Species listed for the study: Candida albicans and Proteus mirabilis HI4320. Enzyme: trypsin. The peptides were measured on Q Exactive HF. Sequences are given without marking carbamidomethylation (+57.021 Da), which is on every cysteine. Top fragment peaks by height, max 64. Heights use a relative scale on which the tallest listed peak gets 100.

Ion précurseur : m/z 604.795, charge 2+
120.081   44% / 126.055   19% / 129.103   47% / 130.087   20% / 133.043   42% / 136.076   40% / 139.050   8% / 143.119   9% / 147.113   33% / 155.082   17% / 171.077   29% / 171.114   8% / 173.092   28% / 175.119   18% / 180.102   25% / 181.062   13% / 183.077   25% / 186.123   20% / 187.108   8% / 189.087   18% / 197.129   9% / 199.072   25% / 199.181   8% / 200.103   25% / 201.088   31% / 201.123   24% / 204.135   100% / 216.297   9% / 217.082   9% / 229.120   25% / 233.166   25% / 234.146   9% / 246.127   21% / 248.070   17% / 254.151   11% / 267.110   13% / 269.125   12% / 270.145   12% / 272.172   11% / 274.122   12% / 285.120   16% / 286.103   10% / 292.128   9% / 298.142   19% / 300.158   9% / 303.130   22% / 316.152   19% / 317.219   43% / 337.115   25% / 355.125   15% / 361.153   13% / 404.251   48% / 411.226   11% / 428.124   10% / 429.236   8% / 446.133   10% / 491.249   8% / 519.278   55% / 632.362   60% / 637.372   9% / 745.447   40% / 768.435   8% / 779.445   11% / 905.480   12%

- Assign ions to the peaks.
  147.11: y1 +K, 204.14: y2 +G, 317.22: y3 +L, 404.25: y4 +S, 519.28: y5 +D, 632.36: y6 +L, 745.45: y7 +L, 905.48: y8 +C, 217.08: b2 +ES, 129.10: y1-H2O, 130.09: y1-NH3, 186.12: y2-H2O, 187.11: y2-NH3, 199.07: b2-H2O, 286.10: b3-H2O, 446.13: b4-H2O, 189.09: a2, 298.14: internal LDS-H2O, 316.15: internal LDS, 361.15: internal SCL, 429.24: internal LLDS, 133.04: immonium C(cam)

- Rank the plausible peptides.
  1. ESSCLLDSLGK (0.99)

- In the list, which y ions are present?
  y1, y2, y3, y4, y5, y6, y7 and y8.

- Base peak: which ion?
  m/z 204.135 = y2; the last 2 residues (GK), charge 1+.